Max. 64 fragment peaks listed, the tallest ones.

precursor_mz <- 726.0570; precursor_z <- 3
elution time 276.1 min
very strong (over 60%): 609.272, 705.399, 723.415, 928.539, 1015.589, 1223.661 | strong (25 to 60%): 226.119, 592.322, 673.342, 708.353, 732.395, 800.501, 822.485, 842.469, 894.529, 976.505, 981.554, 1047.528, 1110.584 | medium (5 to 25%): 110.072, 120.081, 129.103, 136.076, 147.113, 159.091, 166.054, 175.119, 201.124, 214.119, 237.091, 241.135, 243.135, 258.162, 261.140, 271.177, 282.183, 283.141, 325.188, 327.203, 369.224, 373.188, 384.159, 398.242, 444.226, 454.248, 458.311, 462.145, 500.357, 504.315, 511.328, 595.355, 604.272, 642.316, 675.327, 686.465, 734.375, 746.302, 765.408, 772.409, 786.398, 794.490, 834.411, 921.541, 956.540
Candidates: {"VNIAIQTIM(+15.99)NQLIVPQFAM(+15.99)": 0.90}
Molecular formula: C97H162N24O28S2 | Calculated mass: 2175.1432 Da | Error: +2.7 ppm | Matched intensity: 14% | Protein match: Uncharacterized protein (BN1205_030370, B9PZT0) | Order taken from the database: V1-N2, Q6-V14, P15-Q16
Peaks accounted for: {"Imm-F": 120.08, "y1": 166.05, "b2": 214.12, "y2": 237.09, "b3": 327.20, "y3": 384.16, "b4": 398.24, "b5": 511.33, "y5": 609.27}

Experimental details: Species listed for the study: Homo sapiens and Toxoplasma gondii RH. Infected human fibroblasts were lysed in cell lysis buffer. Proteins were stacked on a NuPAGE gel and digested in-gel with trypsin. NanoLC-MS/MS used a 200 cm µPAC column, a 360-min gradient and a Q Exactive HF. Sample conditions: strain: RH AP2XII-1 mAID / AP2XI-2 mAID; material: infected human foreskin fibroblast cells; genotype: AP2XII-1 and AP2XI-2 conditional double knockdown (auxin-inducible degron); treatment: indole-3-acetic acid (AP2 depletion); time: 48 h; medium: DMEM with 10% fetal bovine serum. Protease used: trypsin. The mass spectrometer was Q Exactive HF.